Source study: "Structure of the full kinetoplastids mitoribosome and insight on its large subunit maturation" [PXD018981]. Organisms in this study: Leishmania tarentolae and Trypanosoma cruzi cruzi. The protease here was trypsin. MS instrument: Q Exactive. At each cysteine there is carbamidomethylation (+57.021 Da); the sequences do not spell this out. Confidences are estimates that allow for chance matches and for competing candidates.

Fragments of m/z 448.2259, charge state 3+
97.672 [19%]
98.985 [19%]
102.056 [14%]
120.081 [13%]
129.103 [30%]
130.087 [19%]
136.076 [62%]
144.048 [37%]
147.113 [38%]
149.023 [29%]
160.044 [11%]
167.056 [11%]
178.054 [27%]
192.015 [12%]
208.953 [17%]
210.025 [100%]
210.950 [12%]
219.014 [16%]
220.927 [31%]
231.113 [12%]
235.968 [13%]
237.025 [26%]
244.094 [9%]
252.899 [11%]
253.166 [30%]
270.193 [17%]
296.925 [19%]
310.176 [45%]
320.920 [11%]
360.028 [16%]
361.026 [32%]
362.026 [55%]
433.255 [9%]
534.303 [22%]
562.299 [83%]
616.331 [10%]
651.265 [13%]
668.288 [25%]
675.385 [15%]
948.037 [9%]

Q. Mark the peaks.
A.
b4: 562.299
Y immonium: 136.076
y2: 310.176
y1: 147.113
b2-NH3: 253.166
y1-H2O: 129.103
y5: 668.288
a4: 534.303
y1-NH3: 130.087
b2: 270.193
b5: 675.385
E immonium: 102.056
y5-NH3: 651.265
b3: 433.255

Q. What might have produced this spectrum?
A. LRYEINEDYK
Confidence: 0.99
Next best: nothing close

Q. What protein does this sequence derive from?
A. Chromosome passenger complex (CPC) protein INCENP N terminal (LtaPh_3539500, A0A640KUY9, Leishmania tarentolae), residues 255 to 264; number of other genes with the same peptide: 3.